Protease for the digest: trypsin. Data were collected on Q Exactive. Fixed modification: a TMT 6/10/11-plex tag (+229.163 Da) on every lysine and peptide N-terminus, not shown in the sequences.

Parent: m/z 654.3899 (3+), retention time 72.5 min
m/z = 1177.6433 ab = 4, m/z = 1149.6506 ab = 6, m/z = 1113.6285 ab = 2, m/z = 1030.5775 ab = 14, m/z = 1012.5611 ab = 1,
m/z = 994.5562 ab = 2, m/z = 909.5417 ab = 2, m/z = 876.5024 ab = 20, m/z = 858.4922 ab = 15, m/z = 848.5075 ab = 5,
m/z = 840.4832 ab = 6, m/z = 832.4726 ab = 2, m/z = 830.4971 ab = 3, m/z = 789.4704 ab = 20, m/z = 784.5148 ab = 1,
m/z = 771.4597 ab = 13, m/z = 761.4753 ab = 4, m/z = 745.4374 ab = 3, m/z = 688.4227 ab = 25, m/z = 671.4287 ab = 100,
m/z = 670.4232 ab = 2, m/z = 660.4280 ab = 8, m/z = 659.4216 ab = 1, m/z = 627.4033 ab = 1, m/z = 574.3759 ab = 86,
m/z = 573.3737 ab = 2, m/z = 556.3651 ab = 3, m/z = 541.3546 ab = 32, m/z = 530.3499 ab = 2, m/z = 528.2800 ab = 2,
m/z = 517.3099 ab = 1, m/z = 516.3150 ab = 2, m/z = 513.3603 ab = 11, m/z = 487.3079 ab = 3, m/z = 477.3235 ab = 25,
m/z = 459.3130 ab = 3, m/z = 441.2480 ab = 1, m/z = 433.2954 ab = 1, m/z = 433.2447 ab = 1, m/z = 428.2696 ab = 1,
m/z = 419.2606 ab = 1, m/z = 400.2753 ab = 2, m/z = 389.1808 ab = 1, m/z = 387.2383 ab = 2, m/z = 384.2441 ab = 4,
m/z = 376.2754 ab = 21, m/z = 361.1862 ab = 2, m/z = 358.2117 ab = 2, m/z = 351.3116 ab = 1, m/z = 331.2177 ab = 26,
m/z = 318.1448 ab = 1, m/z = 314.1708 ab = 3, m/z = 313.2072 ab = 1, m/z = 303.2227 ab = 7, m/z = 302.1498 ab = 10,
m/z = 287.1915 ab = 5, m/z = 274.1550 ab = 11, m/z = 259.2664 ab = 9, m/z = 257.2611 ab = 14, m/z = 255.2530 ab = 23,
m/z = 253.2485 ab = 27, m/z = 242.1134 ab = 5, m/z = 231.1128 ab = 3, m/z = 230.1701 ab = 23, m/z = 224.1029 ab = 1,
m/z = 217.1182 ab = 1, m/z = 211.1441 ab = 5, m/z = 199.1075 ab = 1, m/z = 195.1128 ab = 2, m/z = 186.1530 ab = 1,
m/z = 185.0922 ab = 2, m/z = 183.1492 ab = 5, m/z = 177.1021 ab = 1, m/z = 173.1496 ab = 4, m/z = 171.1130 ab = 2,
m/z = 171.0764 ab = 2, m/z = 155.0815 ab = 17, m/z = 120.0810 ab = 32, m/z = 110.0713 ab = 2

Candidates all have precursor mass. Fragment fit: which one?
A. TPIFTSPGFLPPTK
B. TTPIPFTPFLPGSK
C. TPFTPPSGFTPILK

A, peptide TPIFTSPGFLPPTK. Matched ions (b and y): 13 for A, 2 for B and 3 for C.

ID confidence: 99%
Peak labels: 120.08 = F immonium | 155.08 = PG internal | 171.11 = PT-CO internal | 183.15 = PI-CO internal | 185.09 = SP internal | 195.11 = PP internal | 199.11 = PT internal | 211.14 = PI internal | 224.10 = SPG-H2O internal | 230.17 = tag ion | 242.11 = SPG internal | 302.15 = PGF internal | 303.22 = a1 | 331.22 = b1 | 358.21 = PIF internal | 376.28 = y1 | 384.24 = y5-NH3^2 | 389.18 = SPGF internal | 400.28 = a2 | 428.27 = b2 | 459.31 = y2-H2O | 477.32 = y2 | 513.36 = a3 | 541.35 = b3 | 556.37 = y3-H2O | 574.38 = y3 | 660.43 = a4 | 671.43 = y4 | 688.42 = b4 | 761.48 = a5 | 771.46 = b5-H2O | 784.51 = y5 | 789.47 = b5 | 848.51 = a6 | 858.49 = b6-H2O | 876.50 = b6 | 1012.56 = b8-H2O | 1030.58 = b8 | 1149.65 = a9 | 1177.64 = b9